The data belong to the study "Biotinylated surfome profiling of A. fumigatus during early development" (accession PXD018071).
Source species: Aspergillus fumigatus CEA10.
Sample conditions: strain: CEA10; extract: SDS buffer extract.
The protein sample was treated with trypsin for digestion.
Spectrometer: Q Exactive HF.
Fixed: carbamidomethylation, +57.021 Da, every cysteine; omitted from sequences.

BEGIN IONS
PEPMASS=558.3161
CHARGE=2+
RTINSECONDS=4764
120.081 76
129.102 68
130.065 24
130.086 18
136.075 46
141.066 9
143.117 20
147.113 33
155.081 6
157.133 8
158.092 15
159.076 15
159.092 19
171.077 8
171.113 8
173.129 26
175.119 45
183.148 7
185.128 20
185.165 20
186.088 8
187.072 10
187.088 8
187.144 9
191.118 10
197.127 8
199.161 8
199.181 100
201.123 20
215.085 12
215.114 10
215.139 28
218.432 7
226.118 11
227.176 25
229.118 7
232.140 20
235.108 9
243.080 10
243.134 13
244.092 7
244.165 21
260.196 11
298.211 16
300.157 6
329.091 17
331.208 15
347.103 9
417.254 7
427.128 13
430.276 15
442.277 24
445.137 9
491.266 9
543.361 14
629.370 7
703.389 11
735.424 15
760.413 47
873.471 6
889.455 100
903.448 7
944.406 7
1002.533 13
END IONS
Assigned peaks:
175.119 y1 +R
232.140 y2 +G
331.208 y3 +V
430.276 y4 +V
543.361 y5 +L
703.389 y6 +C
760.413 y7 +G
889.455 y8 +E
1002.533 y9 +I
227.176 b2 +LI
158.092 y1-NH3
215.114 y2-NH3
199.181 a2
300.157 IEG internal
329.091 EGC-H2O internal
347.103 EGC internal
Matches: {"LIEGCLVVGR": "99%"}
Molecular formula: C48H86N14O14S
Precursor error: +0.7 ppm
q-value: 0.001
Protein match: NADH dehydrogenase [ubiquinone] flavoprotein 1, mitochondrial (NUO51, A0A229WNV9)
Protein positions: 153-162
Species: Aspergillus fumigatus
Precursor neutral mass: 1114.618 Da
Stretches of unproven order: none